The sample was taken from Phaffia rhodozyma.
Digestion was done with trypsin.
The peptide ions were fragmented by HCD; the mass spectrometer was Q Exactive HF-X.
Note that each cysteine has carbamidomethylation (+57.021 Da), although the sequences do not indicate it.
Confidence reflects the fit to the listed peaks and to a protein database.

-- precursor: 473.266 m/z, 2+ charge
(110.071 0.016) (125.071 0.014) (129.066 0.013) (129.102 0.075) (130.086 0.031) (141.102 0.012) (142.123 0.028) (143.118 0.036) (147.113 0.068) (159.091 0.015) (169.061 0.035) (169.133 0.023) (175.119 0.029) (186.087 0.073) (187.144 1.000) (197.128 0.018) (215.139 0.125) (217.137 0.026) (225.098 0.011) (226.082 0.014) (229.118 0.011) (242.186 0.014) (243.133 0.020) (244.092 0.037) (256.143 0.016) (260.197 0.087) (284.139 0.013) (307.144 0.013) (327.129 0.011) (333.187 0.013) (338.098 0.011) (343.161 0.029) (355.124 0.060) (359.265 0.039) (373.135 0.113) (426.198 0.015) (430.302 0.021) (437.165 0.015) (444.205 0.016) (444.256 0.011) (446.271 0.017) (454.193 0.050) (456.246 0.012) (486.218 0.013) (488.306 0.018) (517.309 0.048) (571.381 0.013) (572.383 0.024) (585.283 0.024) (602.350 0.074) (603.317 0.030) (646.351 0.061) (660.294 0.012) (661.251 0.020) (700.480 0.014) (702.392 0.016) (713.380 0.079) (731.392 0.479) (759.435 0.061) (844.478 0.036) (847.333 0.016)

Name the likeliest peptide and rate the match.
TIENEVIK
How sure: 99%
Alternative assignments: none close

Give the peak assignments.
[(129.102, "y1-H2O"), (130.086, "y1-NH3"), (147.113, "y1"), (187.144, "a2"), (197.128, "b2-H2O"), (215.139, "b2"), (226.082, "int EN-H2O"), (229.118, "int EV"), (242.186, "y2-H2O"), (243.133, "int IE"), (244.092, "int EN"), (260.197, "y2"), (343.161, "int NEV"), (355.124, "int ENE-H2O"), (359.265, "y3"), (373.135, "int ENE"), (456.246, "int NEVI"), (486.218, "int IENE"), (488.306, "y4"), (602.350, "y5"), (713.380, "y6-H2O"), (731.392, "y6"), (844.478, "y7")]

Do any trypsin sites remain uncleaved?
No, none.

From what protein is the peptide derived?
MAM33, mitochondrial matrix glycoprotein (A0A0F7SE70), residues 103 to 110.